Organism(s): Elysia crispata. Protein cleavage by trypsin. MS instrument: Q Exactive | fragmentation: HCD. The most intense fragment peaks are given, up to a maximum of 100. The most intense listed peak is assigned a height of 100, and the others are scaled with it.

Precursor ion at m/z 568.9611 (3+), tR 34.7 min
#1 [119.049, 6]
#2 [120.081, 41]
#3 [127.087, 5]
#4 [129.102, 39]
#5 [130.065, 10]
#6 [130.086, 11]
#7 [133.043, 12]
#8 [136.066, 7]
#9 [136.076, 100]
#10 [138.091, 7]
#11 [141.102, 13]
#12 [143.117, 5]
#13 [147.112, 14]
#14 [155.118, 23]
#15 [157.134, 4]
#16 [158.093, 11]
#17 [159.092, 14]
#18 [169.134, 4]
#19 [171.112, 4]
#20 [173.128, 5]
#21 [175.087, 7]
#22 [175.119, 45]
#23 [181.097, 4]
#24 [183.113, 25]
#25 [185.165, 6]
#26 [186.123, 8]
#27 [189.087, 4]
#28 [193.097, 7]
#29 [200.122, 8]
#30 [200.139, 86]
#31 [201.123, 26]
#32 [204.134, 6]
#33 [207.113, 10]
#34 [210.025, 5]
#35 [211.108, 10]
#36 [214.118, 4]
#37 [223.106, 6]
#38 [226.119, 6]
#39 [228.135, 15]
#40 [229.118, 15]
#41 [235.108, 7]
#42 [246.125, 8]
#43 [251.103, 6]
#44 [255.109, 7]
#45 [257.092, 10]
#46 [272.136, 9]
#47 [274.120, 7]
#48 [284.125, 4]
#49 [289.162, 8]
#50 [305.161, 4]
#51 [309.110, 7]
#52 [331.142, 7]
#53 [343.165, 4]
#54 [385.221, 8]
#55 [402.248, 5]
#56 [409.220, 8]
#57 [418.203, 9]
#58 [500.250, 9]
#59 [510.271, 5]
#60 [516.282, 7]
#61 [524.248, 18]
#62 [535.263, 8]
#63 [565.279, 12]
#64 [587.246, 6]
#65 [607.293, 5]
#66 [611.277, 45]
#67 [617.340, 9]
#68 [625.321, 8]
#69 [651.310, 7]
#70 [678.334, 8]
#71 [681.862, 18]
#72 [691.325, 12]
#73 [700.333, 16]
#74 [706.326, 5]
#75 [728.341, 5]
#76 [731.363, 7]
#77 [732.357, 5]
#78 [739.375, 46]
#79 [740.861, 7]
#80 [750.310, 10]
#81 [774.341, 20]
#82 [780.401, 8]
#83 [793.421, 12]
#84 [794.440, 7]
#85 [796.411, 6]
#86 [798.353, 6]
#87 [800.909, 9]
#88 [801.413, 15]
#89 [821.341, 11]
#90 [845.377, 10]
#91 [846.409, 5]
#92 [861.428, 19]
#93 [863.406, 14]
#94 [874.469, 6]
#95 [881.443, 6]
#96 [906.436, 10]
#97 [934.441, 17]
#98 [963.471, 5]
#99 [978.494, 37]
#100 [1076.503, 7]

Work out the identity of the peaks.
175.119 (y(1) +R), 289.162 (y(2) +N), 402.248 (y(3) +L), 516.282 (y(4) +N), 617.340 (y(5) +T), 780.401 (y(6) +Y), 881.443 (y(7) +T), 978.494 (y(8) +P), 625.321 (y(10)(2+) +DR), 681.862 (y(11)(2+) +I), 739.375 (y(12)(2+) +D), 228.135 (b(2) +NL), 343.165 (b(3) +D), 158.093 (y(1)-NH3), 272.136 (y(2)-NH3), 385.221 (y(3)-NH3), 211.108 (b(2)-NH3), 200.139 (a(2)), 500.250 (int(DIDR)), 136.076 (Imm-Y)

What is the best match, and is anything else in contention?
NLDIDRPTYTNLNR
Confidence: 85%
Lower-ranked matches: NLDIERPSYTNLNR (15%)

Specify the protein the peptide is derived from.
Tubulin alpha chain (RRG08_048975, A0AAE1CWV1), residues 216 to 229.

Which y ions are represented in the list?
y1, y2, y3, y4, y5, y6, y7, y8, y10, y11 and y12.

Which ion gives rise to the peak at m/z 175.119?
m/z 175.119 is assigned as y(1), that is, the last residue (R), charge 1+.